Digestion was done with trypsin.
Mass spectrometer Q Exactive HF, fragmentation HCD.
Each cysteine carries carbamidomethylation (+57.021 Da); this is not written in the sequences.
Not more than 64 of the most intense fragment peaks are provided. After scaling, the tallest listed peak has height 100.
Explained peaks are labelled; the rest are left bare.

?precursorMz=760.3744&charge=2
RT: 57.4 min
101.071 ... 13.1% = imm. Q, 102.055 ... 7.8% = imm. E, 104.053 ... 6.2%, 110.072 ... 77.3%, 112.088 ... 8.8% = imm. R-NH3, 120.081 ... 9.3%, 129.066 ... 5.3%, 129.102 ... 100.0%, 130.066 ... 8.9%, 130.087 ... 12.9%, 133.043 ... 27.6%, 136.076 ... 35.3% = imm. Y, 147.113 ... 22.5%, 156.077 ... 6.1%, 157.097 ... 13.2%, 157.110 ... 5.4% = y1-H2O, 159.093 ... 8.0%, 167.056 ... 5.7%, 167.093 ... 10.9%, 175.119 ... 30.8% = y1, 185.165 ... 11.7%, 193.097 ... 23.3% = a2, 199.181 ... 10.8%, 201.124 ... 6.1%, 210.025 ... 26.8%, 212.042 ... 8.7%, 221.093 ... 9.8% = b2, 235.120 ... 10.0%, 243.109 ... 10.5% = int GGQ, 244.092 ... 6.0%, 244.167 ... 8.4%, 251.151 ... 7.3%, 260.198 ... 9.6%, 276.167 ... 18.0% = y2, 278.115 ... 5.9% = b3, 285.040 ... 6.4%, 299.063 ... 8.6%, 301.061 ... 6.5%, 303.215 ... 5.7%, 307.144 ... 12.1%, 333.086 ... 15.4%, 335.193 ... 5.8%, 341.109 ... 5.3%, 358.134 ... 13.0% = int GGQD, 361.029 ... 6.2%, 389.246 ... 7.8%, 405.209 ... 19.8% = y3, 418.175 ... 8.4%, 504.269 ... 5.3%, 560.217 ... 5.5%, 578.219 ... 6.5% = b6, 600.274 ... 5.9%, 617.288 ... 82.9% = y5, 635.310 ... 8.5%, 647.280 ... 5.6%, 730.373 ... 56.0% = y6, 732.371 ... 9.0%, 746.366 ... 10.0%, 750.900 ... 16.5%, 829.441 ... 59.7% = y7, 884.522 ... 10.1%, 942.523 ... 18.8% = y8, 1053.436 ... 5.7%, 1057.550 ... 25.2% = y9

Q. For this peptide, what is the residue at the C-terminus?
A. Arginine [R].

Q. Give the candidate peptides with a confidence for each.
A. GYGGQDIVLPDETR (99%)

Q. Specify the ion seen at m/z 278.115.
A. That peak, m/z 278.115, is b3: the first 3 residues (GYG), charge 1+.